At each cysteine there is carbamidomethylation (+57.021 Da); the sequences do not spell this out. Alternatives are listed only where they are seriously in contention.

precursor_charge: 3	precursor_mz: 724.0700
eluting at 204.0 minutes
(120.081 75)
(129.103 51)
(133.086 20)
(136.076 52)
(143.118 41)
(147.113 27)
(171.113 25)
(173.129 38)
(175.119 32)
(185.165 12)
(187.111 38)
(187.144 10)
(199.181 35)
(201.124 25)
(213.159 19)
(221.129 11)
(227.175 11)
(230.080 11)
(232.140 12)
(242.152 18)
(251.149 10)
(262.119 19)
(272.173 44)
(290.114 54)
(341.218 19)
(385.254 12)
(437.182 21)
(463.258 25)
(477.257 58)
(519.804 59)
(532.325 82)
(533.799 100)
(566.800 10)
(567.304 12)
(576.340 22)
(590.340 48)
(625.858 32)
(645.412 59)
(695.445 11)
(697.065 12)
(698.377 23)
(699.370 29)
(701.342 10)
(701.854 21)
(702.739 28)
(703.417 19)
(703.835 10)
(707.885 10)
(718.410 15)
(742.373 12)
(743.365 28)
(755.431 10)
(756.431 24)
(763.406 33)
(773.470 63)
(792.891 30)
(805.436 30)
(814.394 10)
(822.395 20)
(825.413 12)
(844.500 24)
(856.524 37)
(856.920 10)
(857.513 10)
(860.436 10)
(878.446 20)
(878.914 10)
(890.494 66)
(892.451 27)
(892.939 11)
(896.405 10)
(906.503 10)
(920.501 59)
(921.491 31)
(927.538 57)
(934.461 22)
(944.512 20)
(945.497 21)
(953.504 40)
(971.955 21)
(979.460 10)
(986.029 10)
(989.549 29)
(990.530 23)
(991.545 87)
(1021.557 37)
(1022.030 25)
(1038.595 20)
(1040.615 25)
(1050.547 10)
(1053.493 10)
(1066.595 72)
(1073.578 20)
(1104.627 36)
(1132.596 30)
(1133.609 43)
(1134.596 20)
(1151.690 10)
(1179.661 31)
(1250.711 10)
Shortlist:
1) KAEEREPLIIAM(ox)QIFLPR | high, 99%
Modifications: oxidation on M12
Formula: C98H164N26O27S
Calculated mass: 2169.1980 Da
Explained intensity: 47%
Neutral mass: 2169.188 Da
Residues the ladder does not order: E3-E6, P7-L8
Assignments: Imm-F (120.08); y1 (175.12); LI-CO internal (199.18); LI internal (227.18); QI internal (242.15); y2 (272.17); y3 (385.25); b8^2 (477.26); y4 (532.33); b9^2 (533.80); b10^2 (590.34); b11^2 (625.86); y5 (645.41); b12^2 (699.37); precursor-CH4SO^3 (702.74); precursor-NH3^3 (718.41); b6 (743.37); y6-NH3 (756.43); b13^2 (763.41); y6 (773.47); y7 (920.50); y8-CH4SO (927.54); b8 (953.50); y16^2 (986.03); b17-H2O^2 (989.55); y8 (991.55); y17^2 (1021.56); a9 (1038.60); b9 (1066.60); y9 (1104.63); b10 (1179.66); b11 (1250.71)

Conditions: The biological source of the sample is Homo sapiens. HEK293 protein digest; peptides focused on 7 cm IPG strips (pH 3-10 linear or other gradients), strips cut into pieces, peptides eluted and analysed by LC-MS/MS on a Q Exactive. Conditions of this sample: run type: fraction series; strain: HEK293; material: cells; dose: 250 µg peptide; fraction: 03. The protease here was trypsin. Which fragmentation method? HCD.